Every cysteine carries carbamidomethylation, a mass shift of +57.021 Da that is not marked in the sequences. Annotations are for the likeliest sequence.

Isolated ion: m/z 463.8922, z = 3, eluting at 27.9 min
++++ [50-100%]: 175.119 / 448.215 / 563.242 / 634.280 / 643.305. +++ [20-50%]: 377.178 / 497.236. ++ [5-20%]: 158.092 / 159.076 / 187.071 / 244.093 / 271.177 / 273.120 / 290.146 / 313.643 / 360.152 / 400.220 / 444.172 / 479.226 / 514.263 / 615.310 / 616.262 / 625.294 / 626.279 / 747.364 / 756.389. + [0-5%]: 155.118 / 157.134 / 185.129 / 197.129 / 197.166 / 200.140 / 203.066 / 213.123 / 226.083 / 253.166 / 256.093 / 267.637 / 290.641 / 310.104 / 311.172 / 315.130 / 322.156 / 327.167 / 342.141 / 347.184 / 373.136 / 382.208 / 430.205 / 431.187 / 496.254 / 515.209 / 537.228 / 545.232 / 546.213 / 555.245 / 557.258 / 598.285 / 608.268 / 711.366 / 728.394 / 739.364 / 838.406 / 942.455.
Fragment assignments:
internal LA-CO 157.134
y1-NH3 158.092
internal AS 159.076
y1 175.119
internal LA 185.129
internal AD 187.071
b2 200.140
internal SD 203.066
internal EN-H2O 226.083
internal EN 244.093
b3-H2O 253.166
b3 271.177
y2-NH3 273.120
y2 290.146
b6-NH3++ 313.643
internal AEN 315.130
b6++ 322.156
y3-NH3 360.152
internal ENE 373.136
y3 377.178
b4-H2O 382.208
b4 400.220
y4-H2O 430.205
y4-NH3 431.187
internal AENE 444.172
y4 448.215
b5-H2O 496.254
b5-NH3 497.236
b5 514.263
y5-H2O 545.232
y5-NH3 546.213
y5 563.242
a6 615.310
b6-H2O 625.294
b6-NH3 626.279
y6 634.280
b6 643.305
a7 728.394
b7-NH3 739.364
y7 747.364
b7 756.389
b9 942.455
Potential peptides:
1. KAAENELADASDR (prob. 99%)
Calculated mass: 1388.6532 Da
Matched intensity: 92%
Backbone bonds with an ion: 11 of 12
Neutral mass: 1388.655 Da
Residues the ladder does not order: K1-A2

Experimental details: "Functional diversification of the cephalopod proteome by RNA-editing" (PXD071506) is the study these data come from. Organisms in this study: Homo sapiens and Doryteuthis pealeii. Cleaved with trypsin. Instrument used: Orbitrap Exploris 480. Fragmentation used: HCD.